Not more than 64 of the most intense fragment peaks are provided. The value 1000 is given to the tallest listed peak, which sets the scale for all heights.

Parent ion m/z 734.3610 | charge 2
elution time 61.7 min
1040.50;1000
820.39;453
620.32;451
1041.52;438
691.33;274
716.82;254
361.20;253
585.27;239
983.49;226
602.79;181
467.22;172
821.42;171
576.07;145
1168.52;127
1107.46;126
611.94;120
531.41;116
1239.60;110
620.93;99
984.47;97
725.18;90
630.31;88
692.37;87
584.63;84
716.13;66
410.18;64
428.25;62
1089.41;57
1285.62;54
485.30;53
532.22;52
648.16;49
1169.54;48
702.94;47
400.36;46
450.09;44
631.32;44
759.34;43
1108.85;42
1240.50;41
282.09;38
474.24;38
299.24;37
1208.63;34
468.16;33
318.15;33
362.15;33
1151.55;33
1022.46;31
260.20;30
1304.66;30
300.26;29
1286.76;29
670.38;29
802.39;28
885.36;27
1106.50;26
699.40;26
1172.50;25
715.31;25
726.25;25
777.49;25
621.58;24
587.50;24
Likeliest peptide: EVAQGYEC[Carbamidomethyl]GLTIK
Estimated confidence: near certain, 99%
Competing matches: none close
Calculated monoisotopic mass: 1466.7075 Da; Matched intensity: 76%; Bond coverage: 10 of 12; Protein's organism: Thermaerobacillus caldiproteolyticus; Precursor neutral mass: 1466.707 Da; Residues whose order the peaks leave open: E1-V2, I12-K13
Labelled peaks:
1040.50,y9
820.39,y7
620.32,y11(2+)
1041.52,y9+i
691.33,y6
361.20,y3
585.27,y10(2+)
983.49,y8
467.22,b5-H2O
821.42,y7+i
1168.52,y10
1107.46,b10
531.41,y5
1239.60,y11
984.47,y8+i
725.18,p-H2O(2+)
630.31,b6-H2O
692.37,y6+i
410.18,b4-H2O
428.25,b4
1089.41,b10-H2O
485.30,b5
532.22,y5+i
648.16,b6
1169.54,y10+i
759.34,b7-H2O
1240.50,y11+i
282.09,b3-H2O
474.24,y4
1208.63,b11
362.15,y3+i
1151.55,y10-NH3
1022.46,y9-H2O
260.20,y2
1304.66,b12-NH3
802.39,y7-H2O

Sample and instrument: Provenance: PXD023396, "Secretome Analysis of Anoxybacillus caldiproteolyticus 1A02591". The origin of the sample is Thermaerobacillus caldiproteolyticus. Conditions of this sample: strain: 1A02591; material: culture supernatant (secretome); medium: casein medium (0.3% casein, 0.2% yeast extract, artificial seawater, pH 7.5); time: 12 h growth at 55°C; extract: TCA/acetone precipitated proteins, trypsin digest; genome: JAEILW000000000. Protein digestion was performed with trypsin. MS2 spectra: CID, acquired on LTQ Orbitrap Elite. Expect fragment mass errors of up to 0.5 m/z.